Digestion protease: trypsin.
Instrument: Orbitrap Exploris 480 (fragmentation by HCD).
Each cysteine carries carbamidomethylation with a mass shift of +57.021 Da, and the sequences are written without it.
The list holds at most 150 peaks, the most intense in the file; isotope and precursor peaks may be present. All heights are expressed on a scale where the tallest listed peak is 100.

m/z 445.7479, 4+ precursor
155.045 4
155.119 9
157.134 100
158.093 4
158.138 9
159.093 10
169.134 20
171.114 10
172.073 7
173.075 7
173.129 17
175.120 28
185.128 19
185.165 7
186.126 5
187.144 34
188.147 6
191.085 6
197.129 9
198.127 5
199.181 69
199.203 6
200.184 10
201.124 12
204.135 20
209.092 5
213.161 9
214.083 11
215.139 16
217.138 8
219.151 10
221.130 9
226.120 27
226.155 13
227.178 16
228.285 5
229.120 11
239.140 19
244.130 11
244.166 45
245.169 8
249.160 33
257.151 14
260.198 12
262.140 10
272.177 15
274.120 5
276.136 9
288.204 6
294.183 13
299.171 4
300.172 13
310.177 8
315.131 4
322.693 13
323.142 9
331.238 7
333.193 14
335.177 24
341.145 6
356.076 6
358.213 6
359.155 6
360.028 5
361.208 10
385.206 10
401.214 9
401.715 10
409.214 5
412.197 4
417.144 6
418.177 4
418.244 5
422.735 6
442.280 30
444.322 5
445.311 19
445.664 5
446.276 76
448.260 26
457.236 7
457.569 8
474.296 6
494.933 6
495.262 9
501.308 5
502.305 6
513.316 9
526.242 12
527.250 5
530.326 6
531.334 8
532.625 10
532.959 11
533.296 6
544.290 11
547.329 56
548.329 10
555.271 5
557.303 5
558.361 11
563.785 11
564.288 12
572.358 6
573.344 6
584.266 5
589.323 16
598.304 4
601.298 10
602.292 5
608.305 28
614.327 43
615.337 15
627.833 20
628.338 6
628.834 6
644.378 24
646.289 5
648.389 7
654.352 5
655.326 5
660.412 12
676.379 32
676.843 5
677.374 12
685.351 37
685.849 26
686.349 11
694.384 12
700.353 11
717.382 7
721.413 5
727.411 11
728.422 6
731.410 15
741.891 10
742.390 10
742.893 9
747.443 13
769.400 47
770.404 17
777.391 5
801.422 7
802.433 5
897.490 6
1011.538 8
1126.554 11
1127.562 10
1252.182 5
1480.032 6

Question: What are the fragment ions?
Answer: 244.166 is y2 +PK, 358.213 is y3 +N, 544.290 is y4 +W, 769.400 is y6 +PQ, 385.206 is y6 2+, 897.490 is y7 +K, 1011.538 is y8 +N, 1126.554 is y9 +D, 563.785 is y9 2+, 627.833 is y10 2+ +K, 685.351 is y11 2+ +D, 457.236 is y11 3+, 741.891 is y12 2+ +I, 494.933 is y12 3+, 532.625 is y13 3+ +L, 185.128 is b2 +AL, 226.155 is y2-H2O, 655.326 is y5-NH3, 555.271 is y9-NH3 2+, 676.843 is y11-NH3 2+, 157.134 is a2, 359.155 is internal-DKD, 412.197 is internal-PQW, 526.242 is internal-PQWN, 159.093 is immonium W, 158.138 is a2 isotope, 245.169 is y2 isotope, 457.569 is y11 3+ isotope, 527.250 is internal-PQWN isotope, 532.959 is y13 3+ isotope, 533.296 is y13 3+ 2nd isotope, 564.288 is y9 2+ isotope, 628.338 is y10 2+ isotope, 628.834 is y10 2+ 2nd isotope, 685.849 is y11 2+ isotope, 686.349 is y11 2+ 2nd isotope, 742.390 is y12 2+ isotope, 742.893 is y12 2+ 2nd isotope, 770.404 is y6 isotope, 1127.562 is y9 isotope

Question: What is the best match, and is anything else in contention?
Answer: ALLIDKDNKPQWNPK, high, 99%
Apparently also in the isolation window: GSSIVLMGK/2 at m/z 446.25, with 204.135 is y2, 335.177 is y3, 448.260 is y4, 547.329 is y5, 660.412 is y6, 747.443 is y7